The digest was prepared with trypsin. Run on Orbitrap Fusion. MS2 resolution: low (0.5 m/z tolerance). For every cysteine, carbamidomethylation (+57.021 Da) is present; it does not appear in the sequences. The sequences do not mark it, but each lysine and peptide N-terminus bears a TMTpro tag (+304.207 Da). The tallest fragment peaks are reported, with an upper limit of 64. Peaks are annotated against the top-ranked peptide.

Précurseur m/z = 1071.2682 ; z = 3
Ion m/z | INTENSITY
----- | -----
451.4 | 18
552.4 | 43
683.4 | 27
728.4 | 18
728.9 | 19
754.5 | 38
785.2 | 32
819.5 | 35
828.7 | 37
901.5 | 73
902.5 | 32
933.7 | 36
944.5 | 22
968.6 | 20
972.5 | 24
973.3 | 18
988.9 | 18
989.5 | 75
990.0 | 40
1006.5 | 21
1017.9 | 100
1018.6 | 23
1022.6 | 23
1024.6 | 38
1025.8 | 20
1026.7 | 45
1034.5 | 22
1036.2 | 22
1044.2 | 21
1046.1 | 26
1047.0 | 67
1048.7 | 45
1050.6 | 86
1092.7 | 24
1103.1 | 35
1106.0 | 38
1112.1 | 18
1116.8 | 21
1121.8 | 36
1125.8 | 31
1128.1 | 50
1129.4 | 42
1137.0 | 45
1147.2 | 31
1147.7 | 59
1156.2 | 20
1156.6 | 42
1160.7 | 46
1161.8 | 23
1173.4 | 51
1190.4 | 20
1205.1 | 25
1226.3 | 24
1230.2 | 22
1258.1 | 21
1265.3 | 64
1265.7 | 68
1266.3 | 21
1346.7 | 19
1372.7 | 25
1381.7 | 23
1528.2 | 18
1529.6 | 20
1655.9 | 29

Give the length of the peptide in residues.
The peptide is 21 residues long.

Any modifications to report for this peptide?
None to report.

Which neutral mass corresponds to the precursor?
3210.783 Da, calculated as (m/z − 1.00728) × 3.

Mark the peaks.
451.4 [y1], 552.4 [y2], 683.4 [y3], 754.5 [y4], 901.5 [y5], 972.5 [y6], 1160.7 [y8], 1346.7 [y10], 728.9 [b7²⁺], 785.2 [b8²⁺], 1655.9 [b9], 828.7 [b9²⁺], 933.7 [b11²⁺], 1026.7 [b13²⁺], 1156.6 [b16²⁺], 1230.2 [b17²⁺], 1265.3 [b18²⁺], 1112.1 [b15-NH3²⁺ or b15-H2O²⁺], 1372.7 [b20-NH3²⁺ or b20-H2O²⁺], 902.5 [y5+i], 973.3 [y6+i], 1161.8 [y8+i]

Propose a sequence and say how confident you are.
* NDKDNIFLSPLSVSTAFAMTK: 99%

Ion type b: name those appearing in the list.
b7, b8, b9, b11, b13, b16, b17 and b18.

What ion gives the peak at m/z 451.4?
The peak at m/z 451.4 is assigned to y1, which represents the last residue (K), charge 1+.